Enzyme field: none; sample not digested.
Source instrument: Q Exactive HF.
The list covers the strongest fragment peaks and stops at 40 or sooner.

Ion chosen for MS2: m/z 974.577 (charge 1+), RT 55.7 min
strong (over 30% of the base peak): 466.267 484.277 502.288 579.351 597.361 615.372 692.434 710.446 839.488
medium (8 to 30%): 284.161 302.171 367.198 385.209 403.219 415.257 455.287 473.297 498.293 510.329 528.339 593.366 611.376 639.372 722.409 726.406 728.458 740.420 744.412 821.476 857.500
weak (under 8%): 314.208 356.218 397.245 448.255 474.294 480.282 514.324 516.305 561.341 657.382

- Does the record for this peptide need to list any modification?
  No, there is none to report.

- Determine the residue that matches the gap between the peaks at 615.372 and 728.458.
  The spacing of 113.086 matches leucine or isoleucine (L/I), whose residue mass is 113.084.

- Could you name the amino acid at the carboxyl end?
  Valine (V)

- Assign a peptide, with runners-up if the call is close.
  TVTTVILEV (prob. 0.99)

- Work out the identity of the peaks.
  y4: 473.297
b3 +TVT: 302.171
b4 +T: 403.219
b5 +V: 502.288
b6 +I: 615.372
b7 +L: 728.458
b8 +E: 857.500
y4-H2O: 455.287
b4-H2O: 385.209
b5-H2O: 484.277
b6-H2O: 597.361
b7-H2O: 710.446
b8-H2O: 839.488
a5: 474.294
internal-TVI: 314.208
internal-ILE: 356.218
internal-TTVI: 415.257

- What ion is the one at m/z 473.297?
  The ion observed at m/z 473.297 is y4. It represents the last 4 residues (ILEV), charge 1+.

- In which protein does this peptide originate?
  Cleavage and polyadenylation specificity factor subunit 3 (CPSF3, Q9UKF6), residues 579 to 587.

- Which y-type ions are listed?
  y4.